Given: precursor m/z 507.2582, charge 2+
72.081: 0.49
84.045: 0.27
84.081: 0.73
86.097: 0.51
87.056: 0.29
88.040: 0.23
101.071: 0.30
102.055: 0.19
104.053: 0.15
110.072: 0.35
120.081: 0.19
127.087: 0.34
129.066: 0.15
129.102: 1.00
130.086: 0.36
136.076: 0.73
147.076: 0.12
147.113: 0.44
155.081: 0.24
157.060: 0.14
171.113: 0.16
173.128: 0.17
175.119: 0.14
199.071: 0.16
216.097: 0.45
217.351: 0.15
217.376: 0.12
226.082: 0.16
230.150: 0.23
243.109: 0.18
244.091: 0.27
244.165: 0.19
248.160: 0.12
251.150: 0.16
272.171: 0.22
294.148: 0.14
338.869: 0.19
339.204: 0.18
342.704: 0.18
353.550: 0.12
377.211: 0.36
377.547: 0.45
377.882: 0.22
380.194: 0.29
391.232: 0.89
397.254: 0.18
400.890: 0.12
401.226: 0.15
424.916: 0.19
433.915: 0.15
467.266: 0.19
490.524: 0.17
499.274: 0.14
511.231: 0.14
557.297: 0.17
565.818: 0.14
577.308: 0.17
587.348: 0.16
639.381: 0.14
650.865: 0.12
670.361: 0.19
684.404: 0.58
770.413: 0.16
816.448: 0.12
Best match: NEMEIHIK
Est. probability: 0.98
Alternatives: none
Mods: none | Elemental formula: C43H72N12O14S | Protein match: Transient receptor potential cation channel subfamily M member 7 (Trpm7, Q923J1) | Location: 828-835 | Neutral mass: 1012.502 Da
Identified fragments: 84.045 [immonium E-H2O] | 84.081 [immonium K-NH3] | 86.097 [immonium L/I] | 87.056 [a1] | 102.055 [immonium E] | 104.053 [immonium M] | 110.072 [immonium H] | 129.102 [y1-H2O] | 130.086 [y1-NH3] | 147.113 [y1] | 216.097 [a2] | 226.082 [b2-H2O] | 244.091 [b2] | 397.254 [y3] | 511.231 [int. MEIH] | 639.381 [y5] | 770.413 [y6]

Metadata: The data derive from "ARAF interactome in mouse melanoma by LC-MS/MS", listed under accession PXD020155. This sample is of Mus musculus origin. Experimental condition: strain: NRAS-mutated mouse melanoma cells; material: cultured melanoma cells; medium: HAM F-12 with 10% fetal bovine serum; extract: anti-ARAF immunoprecipitation, on-bead tryptic digest. Digest: trypsin. The measurements used Q Exactive HF-X as the mass spectrometer and HCD for fragmentation.